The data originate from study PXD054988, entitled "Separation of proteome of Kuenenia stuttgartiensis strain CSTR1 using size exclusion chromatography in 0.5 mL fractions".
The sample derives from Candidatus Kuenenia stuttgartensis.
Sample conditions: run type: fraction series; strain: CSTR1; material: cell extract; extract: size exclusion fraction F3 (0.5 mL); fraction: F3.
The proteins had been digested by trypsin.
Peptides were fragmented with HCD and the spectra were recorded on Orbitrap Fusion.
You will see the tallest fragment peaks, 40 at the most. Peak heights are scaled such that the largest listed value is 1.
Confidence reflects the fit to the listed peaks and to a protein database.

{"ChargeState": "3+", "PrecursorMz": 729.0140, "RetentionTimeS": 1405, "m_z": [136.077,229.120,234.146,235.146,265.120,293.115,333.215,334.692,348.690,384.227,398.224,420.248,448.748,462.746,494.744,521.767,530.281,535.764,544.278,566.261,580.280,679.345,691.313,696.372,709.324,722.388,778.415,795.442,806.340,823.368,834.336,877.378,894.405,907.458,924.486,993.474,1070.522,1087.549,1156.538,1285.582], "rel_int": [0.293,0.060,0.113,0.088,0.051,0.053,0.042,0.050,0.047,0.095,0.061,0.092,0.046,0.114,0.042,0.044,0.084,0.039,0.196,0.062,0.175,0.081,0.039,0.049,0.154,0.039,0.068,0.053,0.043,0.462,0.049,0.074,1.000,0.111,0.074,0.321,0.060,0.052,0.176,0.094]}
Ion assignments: 136.08 [imm Y], 229.12 [internal-VE], 234.15 [y2], 265.12 [internal-EY-CO], 293.12 [internal-EY], 333.22 [y3], 420.25 [y4], 580.28 [y5], 691.31 [y6-H2O], 709.32 [y6], 806.34 [y7-NH3], 823.37 [y7], 877.38 [y8-NH3], 894.41 [y8], 993.47 [y9], 1156.54 [y10], 1285.58 [y11]
Top candidate: [Carbamidomethyl]-MNKQELVEYVANEC[Carbamidomethyl]SVSK
Match probability: 70%
Observed mass: 2184.020 Da